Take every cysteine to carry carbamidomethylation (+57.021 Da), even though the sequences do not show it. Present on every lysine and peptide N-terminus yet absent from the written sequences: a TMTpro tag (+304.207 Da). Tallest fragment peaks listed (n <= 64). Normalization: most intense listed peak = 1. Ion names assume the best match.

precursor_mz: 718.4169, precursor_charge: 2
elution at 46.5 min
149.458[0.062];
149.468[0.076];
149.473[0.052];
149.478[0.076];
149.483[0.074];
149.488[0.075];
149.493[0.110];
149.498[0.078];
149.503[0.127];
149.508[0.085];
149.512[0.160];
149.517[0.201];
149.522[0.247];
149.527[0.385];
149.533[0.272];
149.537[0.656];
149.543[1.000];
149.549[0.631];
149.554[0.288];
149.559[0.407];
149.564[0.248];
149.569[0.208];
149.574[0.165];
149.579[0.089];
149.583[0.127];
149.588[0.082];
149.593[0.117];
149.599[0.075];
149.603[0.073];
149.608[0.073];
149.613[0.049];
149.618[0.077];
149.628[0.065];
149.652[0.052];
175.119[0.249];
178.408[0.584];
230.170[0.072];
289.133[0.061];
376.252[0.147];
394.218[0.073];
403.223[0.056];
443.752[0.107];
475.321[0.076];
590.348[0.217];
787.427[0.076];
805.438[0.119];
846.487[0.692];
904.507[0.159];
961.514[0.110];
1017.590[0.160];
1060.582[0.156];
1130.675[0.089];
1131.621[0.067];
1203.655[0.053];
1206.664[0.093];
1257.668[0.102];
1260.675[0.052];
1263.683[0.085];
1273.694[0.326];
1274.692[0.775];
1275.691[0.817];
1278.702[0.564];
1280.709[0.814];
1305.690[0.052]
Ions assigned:
y(1) +R	175.119
y(7)	846.487
y(8) +D	961.514
y(9) +V	1060.582
b(1) +A	376.252
b(2) +V	475.321
b(3) +D	590.348
b(5) +QS	805.438
b(6) +V	904.507
b(7) +L	1017.590
b(8) +L	1130.675
y(2)-NH3	289.133
b(5)-H2O	787.427
Candidate: AVDQSVLLMR [0.99]
Mods: only the fixed ones; Chemical formula: C56[13C]7H111N15[15N]2O18S; Intensity explained: 17%; Bond coverage: 8 of 9; From protein: Alpha-2-macroglobulin (A2M, Q7SIH1); Location: 599-608; Organism: Bos taurus; Order taken from the database: Q4-S5

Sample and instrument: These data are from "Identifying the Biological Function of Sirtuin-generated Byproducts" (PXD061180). The biological source of the sample is Homo sapiens. Recorded for this sample: strain: HCT116; material: cell lysate; extract: soluble fraction after 48-58 °C heat gradient; multiplexed treatments: water control, O-acetyl-ADP-ribose, ADP-ribose, nicotinamide, NAD, AMP (1 mM each). Proteins were digested with trypsin. Setup: Orbitrap Fusion Lumos, HCD.